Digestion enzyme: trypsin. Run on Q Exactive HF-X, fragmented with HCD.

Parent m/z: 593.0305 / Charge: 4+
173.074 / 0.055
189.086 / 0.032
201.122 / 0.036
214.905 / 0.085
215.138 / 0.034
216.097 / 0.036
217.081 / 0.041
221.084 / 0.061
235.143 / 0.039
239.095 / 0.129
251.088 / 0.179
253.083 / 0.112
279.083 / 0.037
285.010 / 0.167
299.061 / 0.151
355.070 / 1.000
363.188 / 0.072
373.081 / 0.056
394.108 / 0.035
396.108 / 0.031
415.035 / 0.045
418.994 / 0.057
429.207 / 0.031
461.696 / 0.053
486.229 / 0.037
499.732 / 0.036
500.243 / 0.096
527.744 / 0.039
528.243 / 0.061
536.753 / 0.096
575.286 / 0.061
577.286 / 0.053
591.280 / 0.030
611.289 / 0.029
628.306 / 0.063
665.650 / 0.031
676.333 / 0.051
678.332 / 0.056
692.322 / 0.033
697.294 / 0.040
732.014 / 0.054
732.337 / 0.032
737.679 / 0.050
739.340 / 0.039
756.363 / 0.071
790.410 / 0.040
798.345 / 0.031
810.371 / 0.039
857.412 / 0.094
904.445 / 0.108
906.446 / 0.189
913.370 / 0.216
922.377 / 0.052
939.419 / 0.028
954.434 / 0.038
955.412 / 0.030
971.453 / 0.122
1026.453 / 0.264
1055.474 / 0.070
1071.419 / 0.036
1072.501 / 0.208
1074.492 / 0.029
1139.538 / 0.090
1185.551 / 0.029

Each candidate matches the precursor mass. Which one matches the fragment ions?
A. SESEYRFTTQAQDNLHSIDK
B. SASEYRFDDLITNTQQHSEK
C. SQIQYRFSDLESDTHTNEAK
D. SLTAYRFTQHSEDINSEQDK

The answer is B.

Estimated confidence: 99%
Explained peaks:
1072.501 y9
971.453 y8
500.243 y4
536.753 y9 2+
857.412 y7
363.188 y3
756.363 y6
1055.474 y9-NH3
628.306 y5
528.243 y9-NH3 2+
737.679 y18 3+
527.744 y9-H2O 2+
739.340 y6-NH3
954.434 y8-NH3
486.229 y8 2+
1071.419 b9
665.650 y16 3+
429.207 y7 2+